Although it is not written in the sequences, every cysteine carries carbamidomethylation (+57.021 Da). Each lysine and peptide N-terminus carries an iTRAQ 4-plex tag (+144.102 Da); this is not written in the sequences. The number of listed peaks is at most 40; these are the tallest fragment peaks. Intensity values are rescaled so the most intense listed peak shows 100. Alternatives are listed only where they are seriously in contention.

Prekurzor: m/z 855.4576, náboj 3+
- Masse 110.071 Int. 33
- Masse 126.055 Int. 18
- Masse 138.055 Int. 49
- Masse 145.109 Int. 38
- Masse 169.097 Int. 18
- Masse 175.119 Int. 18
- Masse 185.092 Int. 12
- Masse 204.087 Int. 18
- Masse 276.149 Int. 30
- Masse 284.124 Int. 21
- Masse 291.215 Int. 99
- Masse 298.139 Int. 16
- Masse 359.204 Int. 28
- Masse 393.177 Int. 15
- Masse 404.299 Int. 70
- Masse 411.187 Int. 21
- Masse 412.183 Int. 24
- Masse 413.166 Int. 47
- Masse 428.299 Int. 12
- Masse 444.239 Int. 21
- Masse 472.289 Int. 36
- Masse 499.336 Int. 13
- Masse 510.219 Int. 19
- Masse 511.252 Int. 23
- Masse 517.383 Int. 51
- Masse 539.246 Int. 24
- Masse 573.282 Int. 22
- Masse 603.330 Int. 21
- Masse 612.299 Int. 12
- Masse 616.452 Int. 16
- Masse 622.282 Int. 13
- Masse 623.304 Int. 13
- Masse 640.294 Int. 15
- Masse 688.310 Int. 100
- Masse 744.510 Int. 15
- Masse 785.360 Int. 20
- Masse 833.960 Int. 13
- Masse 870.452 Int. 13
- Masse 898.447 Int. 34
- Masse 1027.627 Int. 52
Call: MPAEDPLPPSEQTPADQVLLK
Probability: 0.99
Molecular formula: C108[13C]6H186N26[15N]2O36S
Theoretical neutral mass: 2563.3447 Da
Precursor error: +2.4 ppm
Bonds covered: 12 of 20
Source protein: Fibrous sheath CABYR binding protein (Fscb, E9QJV1)
Protein's organism: Mus musculus
Observed mass: 2563.351 Da
Order not fixed by the main ion series: P2-A3, P8-T13, P14-D16
Identified fragments: 145.109 [tag ion], 169.097 [internal PA], 185.092 [internal PS], 276.149 [b1], 284.124 [internal PAD], 291.215 [y1], 298.139 [internal PAE], 404.299 [y2], 411.187 [internal PPSE], 412.183 [internal PADQ], 413.166 [internal PAED], 444.239 [b3], 510.219 [internal PAEDP], 511.252 [internal PADQV], 517.383 [y3], 539.246 [internal PPSEQ], 573.282 [b4], 616.452 [y4], 623.304 [internal PAEDPL], 640.294 [internal PPSEQT], 688.310 [b5], 744.510 [y5], 785.360 [b6], 833.960 [y14++], 870.452 [a7], 898.447 [b7], 1027.627 [y8]

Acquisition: Material from Mus musculus was analysed. Recorded for this sample: material: sperm; itraq mix: Cmtm4 knockout and wild type. Protein digestion was performed with trypsin. MS used: Q Exactive.